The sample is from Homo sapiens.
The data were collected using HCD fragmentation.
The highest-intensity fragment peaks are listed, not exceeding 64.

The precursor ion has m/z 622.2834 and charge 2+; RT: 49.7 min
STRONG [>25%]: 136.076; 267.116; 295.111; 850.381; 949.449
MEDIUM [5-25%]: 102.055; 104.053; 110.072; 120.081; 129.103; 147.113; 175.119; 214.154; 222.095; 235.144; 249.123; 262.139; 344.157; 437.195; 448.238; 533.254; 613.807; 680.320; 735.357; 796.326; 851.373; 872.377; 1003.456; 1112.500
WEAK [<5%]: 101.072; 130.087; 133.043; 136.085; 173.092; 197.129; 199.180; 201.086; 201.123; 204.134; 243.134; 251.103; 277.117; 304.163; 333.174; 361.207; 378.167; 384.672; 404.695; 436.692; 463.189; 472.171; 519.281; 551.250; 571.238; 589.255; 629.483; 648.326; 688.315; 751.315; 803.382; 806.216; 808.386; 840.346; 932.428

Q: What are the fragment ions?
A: [(147.113, "y1 +K"), (262.139, "y2 +D"), (361.207, "y3 +V"), (448.238, "y4 +S"), (519.281, "y5 +A"), (648.326, "y6 +E"), (735.357, "y7 +S"), (850.381, "y8 +D"), (949.449, "y9 +V"), (1112.500, "y10 +Y"), (295.111, "b2 +MY"), (796.326, "b7"), (129.103, "y1-H2O"), (130.087, "y1-NH3"), (932.428, "y9-NH3"), (267.116, "a2"), (173.092, "internal EA-CO"), (201.086, "internal EA"), (378.167, "internal YVD"), (102.055, "immonium E"), (104.053, "immonium M"), (136.076, "immonium Y")]

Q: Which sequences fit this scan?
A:
#1 MYVDSEASVDK [0.99]